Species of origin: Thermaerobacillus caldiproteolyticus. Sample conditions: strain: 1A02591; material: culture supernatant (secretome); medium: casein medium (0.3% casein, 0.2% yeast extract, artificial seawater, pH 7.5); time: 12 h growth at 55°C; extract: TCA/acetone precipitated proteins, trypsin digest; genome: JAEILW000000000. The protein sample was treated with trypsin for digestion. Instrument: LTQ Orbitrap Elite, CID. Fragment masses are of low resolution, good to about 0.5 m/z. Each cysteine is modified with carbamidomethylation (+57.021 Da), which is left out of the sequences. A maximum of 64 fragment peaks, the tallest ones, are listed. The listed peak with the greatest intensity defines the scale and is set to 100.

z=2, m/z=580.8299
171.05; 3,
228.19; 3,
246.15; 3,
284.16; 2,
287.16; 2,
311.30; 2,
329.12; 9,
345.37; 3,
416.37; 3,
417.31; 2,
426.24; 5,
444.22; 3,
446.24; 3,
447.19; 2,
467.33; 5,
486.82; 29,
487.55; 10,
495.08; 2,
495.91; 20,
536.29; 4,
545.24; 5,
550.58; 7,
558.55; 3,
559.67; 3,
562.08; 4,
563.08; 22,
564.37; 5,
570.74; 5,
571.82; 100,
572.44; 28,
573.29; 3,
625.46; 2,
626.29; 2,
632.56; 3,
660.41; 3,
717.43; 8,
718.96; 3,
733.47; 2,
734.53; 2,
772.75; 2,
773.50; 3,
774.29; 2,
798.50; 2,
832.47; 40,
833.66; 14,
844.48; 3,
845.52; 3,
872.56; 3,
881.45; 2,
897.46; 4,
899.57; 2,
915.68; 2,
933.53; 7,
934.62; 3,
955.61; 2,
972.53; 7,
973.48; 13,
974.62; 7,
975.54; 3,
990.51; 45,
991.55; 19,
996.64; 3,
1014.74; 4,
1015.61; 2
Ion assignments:
246.15: y2 +VK
345.37: y3 +V
446.24: y4 +T
660.41: y6 +TL
717.43: y7 +G
832.47: y8 +N(deam)
933.53: y9 +T
467.33: y9^2
990.51: y10 +G
495.91: y10^2
545.24: y11^2 +V
171.05: b2 +AV
329.12: b4 +GT
444.22: b5 +N(deam)
972.53: y10-H2O
973.48: y10-NH3
486.82: y10-H2O^2
426.24: b5-H2O
897.46: b10-H2O
571.82: precursor-H2O^2
833.66: y8 M+1
934.62: y9 M+1
974.62: y10-NH3 M+1
991.55: y10 M+1
Ranked matches: {"AVGTN(deam)GTLTVVK": "near certain"}
Chemical formula: C50H89N13O18
Monoisotopic mass: 1159.6449 Da
Mass error: +0.3 ppm
Explained intensity: 68%
Cleavages seen: 9 of 11
Source protein: 33 kDa chaperonin (hslO, A0A7V9Z9U5)
Residues: 110-121